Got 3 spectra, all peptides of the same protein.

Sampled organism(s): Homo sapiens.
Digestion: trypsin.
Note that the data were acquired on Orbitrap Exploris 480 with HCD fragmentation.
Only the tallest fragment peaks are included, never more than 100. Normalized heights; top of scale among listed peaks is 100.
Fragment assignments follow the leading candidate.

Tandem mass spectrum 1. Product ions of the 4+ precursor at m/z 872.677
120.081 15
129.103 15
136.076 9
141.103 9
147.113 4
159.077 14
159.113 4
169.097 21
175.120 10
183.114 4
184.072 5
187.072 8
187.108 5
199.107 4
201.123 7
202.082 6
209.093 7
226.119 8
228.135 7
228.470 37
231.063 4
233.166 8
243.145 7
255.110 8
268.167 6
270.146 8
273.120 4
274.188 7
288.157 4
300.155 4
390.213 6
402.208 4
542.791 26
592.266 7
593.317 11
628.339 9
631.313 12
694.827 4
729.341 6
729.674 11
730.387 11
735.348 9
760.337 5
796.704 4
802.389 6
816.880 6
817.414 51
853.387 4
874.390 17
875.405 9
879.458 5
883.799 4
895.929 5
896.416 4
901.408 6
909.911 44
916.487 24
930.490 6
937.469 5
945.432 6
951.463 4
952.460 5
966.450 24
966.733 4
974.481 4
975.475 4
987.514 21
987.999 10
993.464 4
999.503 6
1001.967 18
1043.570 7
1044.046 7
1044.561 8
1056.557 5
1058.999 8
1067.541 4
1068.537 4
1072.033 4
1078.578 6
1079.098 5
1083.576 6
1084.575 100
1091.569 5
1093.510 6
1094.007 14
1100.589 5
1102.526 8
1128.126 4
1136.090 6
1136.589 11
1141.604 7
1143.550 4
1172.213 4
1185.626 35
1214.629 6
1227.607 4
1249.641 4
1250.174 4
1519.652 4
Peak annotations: 175.12 -> y1 +R, 274.19 -> y2 +V, 631.31 -> y5 +NNE, 730.39 -> y6 +V, 817.41 -> y7 +S, 916.49 -> y8 +V, 987.51 -> y9 +A, 1084.58 -> y10 +P, 542.79 -> y10++, 1185.63 -> y11 +T, 593.32 -> y11++, 243.15 -> b2 +NK, 390.21 -> b3 +F, 592.27 -> b5 +SD, 694.83 -> b11++, 1519.65 -> b12 +M, 760.34 -> b12++, 816.88 -> b13++ +I, 874.39 -> b14++ +D, 909.91 -> b15++ +A, 966.45 -> b16++ +L, 1001.97 -> b17++ +A, 1059.00 -> b18++ +N, 1102.53 -> b19++ +S, 735.35 -> b19+++, 1067.54 -> y10-NH3, 226.12 -> b2-NH3, 901.41 -> b15-NH3++, 993.46 -> b17-NH3++, 1093.51 -> b19-H2O++, 1094.01 -> b19-NH3++, 1143.55 -> b20-NH3++, 141.10 -> internal-PA-CO, 159.08 -> internal-DA-CO, 159.11 -> internal-SV-CO, 169.10 -> internal-PA, 183.11 -> internal-VT-H2O, 184.07 -> internal-NS-H2O, 187.07 -> internal-DA, 187.11 -> internal-SV, 199.11 -> internal-TP, 201.12 -> internal-VT, 202.08 -> internal-NS, 255.11 -> internal-ANS-H2O, 268.17 -> internal-PAV, 270.15 -> internal-TPA, 273.12 -> internal-ANS, 288.16 -> internal-SVT, 300.16 -> internal-IDA, 120.08 -> imm. F, 136.08 -> imm. Y, 1068.54 -> y10-NH3 M+1
Candidate: NKFSDNYYRAEMIDALANSVTPAVSVNNEVR (confidence 99%)

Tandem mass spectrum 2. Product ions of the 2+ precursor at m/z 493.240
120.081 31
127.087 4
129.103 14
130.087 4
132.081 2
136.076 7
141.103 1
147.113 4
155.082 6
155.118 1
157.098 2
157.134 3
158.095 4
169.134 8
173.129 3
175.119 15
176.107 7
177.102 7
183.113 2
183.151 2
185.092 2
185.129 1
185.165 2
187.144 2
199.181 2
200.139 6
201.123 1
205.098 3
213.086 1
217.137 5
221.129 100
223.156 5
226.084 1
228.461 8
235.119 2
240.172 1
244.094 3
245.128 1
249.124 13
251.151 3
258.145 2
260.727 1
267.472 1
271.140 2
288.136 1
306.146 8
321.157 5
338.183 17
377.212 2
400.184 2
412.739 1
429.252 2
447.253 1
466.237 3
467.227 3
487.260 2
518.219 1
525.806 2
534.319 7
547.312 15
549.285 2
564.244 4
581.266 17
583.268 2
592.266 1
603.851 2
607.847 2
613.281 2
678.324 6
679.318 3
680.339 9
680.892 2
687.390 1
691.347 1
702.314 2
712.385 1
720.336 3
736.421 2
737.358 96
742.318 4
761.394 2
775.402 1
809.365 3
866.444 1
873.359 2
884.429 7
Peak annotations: 175.12 -> y1 +R, 338.18 -> y2 +Y, 467.23 -> y3 +E, 581.27 -> y4 +N, 680.34 -> y5 +V, 737.36 -> y6 +G, 884.43 -> y7 +F, 249.12 -> b2 +TF, 306.15 -> b3 +G, 158.10 -> y1-NH3, 321.16 -> y2-NH3, 564.24 -> y4-NH3, 720.34 -> y6-NH3, 288.14 -> b3-H2O, 221.13 -> a2, 129.10 -> internal-GV-CO, 157.10 -> internal-GV, 177.10 -> internal-FG-CO, 205.10 -> internal-FG, 226.08 -> internal-NE-H2O, 244.09 -> internal-NE, 271.14 -> internal-GVN, 400.18 -> internal-GVNE, 120.08 -> imm. F, 136.08 -> imm. Y
Candidate: TFGVNEYR (confidence 99%)

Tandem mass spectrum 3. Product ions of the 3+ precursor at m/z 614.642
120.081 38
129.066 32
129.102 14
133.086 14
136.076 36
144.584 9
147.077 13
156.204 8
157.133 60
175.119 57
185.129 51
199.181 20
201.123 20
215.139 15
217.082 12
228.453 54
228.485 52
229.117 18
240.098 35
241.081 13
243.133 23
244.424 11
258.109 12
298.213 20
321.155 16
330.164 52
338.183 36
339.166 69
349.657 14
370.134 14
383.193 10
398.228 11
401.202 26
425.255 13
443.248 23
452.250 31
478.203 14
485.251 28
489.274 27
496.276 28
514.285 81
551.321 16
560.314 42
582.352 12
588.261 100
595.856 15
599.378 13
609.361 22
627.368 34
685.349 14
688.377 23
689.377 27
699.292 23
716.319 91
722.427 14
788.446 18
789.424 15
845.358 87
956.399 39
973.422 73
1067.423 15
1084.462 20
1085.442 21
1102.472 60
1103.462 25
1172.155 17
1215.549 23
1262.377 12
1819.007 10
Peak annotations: 175.12 -> y1 +R, 338.18 -> y2 +Y, 485.25 -> y3 +F, 588.26 -> y4 +C, 716.32 -> y5 +Q, 845.36 -> y6 +E, 973.42 -> y7 +Q, 1102.47 -> y8 +E, 1215.55 -> y9 +L, 185.13 -> b2 +LA, 298.21 -> b3 +L, 514.29 -> b5 +TD, 627.37 -> b6 +I, 321.16 -> y2-NH3, 699.29 -> y5-NH3, 956.40 -> y7-NH3, 478.20 -> y7-H2O++, 1084.46 -> y8-H2O, 1085.44 -> y8-NH3, 496.28 -> b5-H2O, 609.36 -> b6-H2O, 157.13 -> a2, 599.38 -> a6, 201.12 -> internal-DI-CO, 215.14 -> internal-LT, 217.08 -> internal-TD, 229.12 -> internal-DI, 240.10 -> internal-EQ-H2O, 243.13 -> internal-LE, 258.11 -> internal-EQ, 330.16 -> internal-LTD, 401.20 -> internal-ALTD, 443.25 -> internal-LTDI, 120.08 -> imm. F, 136.08 -> imm. Y
Candidate: LALTDILEQEQCFYR (confidence 99%)

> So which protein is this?
Transcription initiation factor TFIID subunit 2 (TAF2, Q6P1X5).

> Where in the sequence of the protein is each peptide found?
TFGVNEYR (385-392), LALTDILEQEQCFYR (679-693), NKFSDNYYRAEMIDALANSVTPAVSVNNEVR (787-817).

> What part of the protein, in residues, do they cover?
54 of the 1199 residues, or 5%.